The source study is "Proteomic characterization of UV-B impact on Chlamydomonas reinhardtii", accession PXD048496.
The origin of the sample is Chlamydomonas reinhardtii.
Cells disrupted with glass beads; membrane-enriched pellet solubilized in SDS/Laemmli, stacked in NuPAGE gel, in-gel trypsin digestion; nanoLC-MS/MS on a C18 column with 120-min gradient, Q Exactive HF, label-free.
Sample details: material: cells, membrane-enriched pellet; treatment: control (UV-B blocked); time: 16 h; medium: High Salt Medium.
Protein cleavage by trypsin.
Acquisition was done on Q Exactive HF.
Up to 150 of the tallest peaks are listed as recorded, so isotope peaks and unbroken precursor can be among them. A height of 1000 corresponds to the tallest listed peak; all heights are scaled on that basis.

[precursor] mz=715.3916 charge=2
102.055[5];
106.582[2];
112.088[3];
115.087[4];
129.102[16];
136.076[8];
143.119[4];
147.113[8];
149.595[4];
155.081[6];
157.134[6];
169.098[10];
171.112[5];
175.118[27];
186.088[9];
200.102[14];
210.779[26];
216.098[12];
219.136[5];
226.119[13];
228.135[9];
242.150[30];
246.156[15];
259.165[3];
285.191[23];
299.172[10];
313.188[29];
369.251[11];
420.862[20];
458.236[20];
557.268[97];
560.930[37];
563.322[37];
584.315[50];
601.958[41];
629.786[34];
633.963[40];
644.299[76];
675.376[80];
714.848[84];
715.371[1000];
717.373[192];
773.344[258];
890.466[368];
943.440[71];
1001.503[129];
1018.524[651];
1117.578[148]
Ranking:
- LAGAVQSQGSTLAAR [99%]
Modified residues: none; Calculated monoisotopic mass: 1428.7685 Da; From protein: Uncharacterized protein (CHLRE_09g401923v5, A0A2K3DF27); Order not shown by the fragments: L1-G3, S7-Q8, G9-A13
Annotated peaks: 112.088 Imm-R-NH3, 143.119 internal AV-CO, 157.134 a2, 171.112 internal AV, 175.118 y1, 186.088 internal QG, 200.102 internal AGA, 216.098 internal QS, 228.135 internal VQ, 242.150 b3, 246.156 y2, 285.191 a4, 299.172 internal AVQ, 313.188 b4, 675.376 y7, 890.466 y9, 1001.503 y10-NH3, 1018.524 y10